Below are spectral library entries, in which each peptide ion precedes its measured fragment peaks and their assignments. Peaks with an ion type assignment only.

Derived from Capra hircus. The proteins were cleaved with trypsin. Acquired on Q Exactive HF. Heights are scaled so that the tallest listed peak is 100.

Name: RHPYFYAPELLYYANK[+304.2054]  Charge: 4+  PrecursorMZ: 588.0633
110.0715 4 imm(H)
136.0759 100 imm(Y)
199.1086 7 PE-CO internal
227.1032 23 PE internal
294.1674 6 b2
340.1864 8 PEL internal
351.1773 4 b5^2
432.7126 7 b6^2
451.3148 10 y1
468.2321 11 b7^2
516.7619 4 b8^2
554.2826 3 b4
565.3549 10 y2
581.2753 6 b9^2
636.3963 11 y3
701.3533 11 b5
799.4602 4 y4
864.4227 5 b6
935.4586 22 b7
1161.5476 14 b9
1274.6431 3 b10
Chance of being right: 99%

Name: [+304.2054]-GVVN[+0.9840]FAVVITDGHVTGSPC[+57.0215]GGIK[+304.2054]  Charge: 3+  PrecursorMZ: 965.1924
110.0712 100 imm(H)
167.0936 16 GH-CO internal
195.0875 11 GH internal
334.1403 8 N[+0.9840]FA internal
362.2299 38 b1
433.3042 17 a2
451.3118 35 y1
461.2970 49 b2
560.3667 37 b3
675.3920 53 b4
678.4445 10 y4
822.4650 19 b5
893.4900 40 b6
935.5261 34 y6
992.5657 36 b7
1079.5641 9 y8
1091.6395 27 b8
1180.6309 14 y9
1204.7217 26 b9
1279.6937 7 y10
1420.7723 12 b11
1477.8124 9 b12
Chance of being right: 99%

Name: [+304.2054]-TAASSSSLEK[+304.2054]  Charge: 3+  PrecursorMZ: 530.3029
102.0546 16 imm(E)
141.0658 4 AS-H2O internal
147.0767 11 SS-CO internal
157.0609 19 SS-H2O internal
159.0767 4 AS internal
175.0699 7 SS internal
243.1341 4 LE internal
305.2084 18 whole tag
406.2563 39 b1
449.3016 6 a2
451.3150 83 y1
459.2802 16 b2-H2O
477.2942 100 b2
520.3406 11 a3
548.3317 89 b3
562.3455 33 y2-H2O
580.3581 77 y2
617.3532 46 b4-H2O
635.3604 38 b4
693.4393 14 y3
704.3832 22 b5-H2O
722.3942 12 b5
762.4569 4 y4-H2O
780.4699 10 y4
791.4173 26 b6-H2O
809.4362 9 b6
878.4486 42 b7-H2O
896.4601 9 b7
Chance of being right: 99%